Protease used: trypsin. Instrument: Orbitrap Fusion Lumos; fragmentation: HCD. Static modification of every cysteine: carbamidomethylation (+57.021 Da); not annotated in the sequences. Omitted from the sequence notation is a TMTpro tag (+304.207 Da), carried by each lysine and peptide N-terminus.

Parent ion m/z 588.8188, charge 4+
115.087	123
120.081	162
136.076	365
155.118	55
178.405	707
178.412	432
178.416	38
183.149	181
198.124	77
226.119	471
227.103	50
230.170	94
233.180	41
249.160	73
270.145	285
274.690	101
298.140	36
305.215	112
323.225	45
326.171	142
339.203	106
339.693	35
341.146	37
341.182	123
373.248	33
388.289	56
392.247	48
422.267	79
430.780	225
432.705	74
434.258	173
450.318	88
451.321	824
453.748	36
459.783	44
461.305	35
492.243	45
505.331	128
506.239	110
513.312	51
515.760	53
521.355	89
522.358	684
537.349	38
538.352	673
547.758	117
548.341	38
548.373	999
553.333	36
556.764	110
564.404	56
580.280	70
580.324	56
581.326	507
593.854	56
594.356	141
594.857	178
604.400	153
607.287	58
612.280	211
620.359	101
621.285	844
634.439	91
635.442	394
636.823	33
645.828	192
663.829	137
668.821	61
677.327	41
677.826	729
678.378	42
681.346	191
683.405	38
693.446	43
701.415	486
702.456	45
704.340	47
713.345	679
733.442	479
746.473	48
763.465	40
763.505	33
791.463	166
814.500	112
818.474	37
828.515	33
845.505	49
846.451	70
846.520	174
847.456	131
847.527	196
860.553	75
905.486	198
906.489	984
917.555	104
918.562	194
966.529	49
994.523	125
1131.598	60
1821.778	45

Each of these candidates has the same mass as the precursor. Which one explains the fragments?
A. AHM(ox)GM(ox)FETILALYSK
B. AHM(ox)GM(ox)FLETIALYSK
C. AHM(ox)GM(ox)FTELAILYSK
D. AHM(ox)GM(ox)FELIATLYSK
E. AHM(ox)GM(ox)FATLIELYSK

The answer is C. Tally of matched b and y ions: 9 for A, 8 for B, 11 for C, 7 for D and 7 for E.

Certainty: confident
Annotated peaks: imm. F 120.081; imm. Y 136.076; intact tag 305.215; b5^2 432.705; y1 451.321; b6^2 506.239; b2 513.312; y2 538.352; b7-18^2 547.758; b7^2 556.764; b8-18^2 612.280; b8^2 621.285; b9-18^2 668.821; b9^2 677.826; y3-18 683.405; y3 701.415; b10-18^2 704.340; b10^2 713.345; y4 814.500